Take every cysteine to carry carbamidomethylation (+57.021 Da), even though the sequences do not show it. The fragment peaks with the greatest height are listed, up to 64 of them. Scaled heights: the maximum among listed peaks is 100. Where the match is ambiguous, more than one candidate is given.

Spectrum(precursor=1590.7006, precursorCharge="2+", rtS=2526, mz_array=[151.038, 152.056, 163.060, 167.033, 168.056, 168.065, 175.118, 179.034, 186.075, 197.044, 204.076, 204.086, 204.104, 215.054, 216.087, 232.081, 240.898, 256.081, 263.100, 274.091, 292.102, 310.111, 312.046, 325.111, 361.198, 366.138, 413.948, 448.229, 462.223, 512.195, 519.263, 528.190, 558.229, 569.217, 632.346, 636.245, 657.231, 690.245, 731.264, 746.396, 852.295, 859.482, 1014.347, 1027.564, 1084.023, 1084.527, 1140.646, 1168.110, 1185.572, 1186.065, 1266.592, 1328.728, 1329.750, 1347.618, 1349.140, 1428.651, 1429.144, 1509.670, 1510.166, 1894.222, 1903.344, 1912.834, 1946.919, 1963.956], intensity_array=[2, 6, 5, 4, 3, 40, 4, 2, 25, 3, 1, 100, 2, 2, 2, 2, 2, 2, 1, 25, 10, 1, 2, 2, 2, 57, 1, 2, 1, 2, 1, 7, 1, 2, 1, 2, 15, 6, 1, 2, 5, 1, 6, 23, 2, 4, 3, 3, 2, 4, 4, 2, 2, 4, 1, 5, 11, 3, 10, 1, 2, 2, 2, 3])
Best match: DFVNCSTLPALNLASWR with an N-glycan of about 1216 Da, composition not settled, 0.90
Ions assigned: 168.065 is HexNAc-2H2O; 175.118 is y1; 186.075 is HexNAc-H2O; 204.086 is HexNAc; 263.100 is b2; 361.198 is y2; 366.138 is HexHexNAc; 448.229 is y3; 519.263 is y4; 528.190 is Hex2HexNAc; 632.346 is y5; 636.245 is b5; 746.396 is y6; 859.482 is y7; 1027.564 is y9; 1084.023 is Y1++; 1084.527 is Y1++ iso1; 1140.646 is y10; 1185.572 is Y2++; 1186.065 is Y2++ iso1; 1266.592 is Y3++; 1328.728 is y12; 1347.618 is Y4++; 1428.651 is Y5++; 1429.144 is Y5++ iso1; 1963.956 is Y0

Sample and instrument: Cleaved with trypsin. Peptides were fragmented with HCD.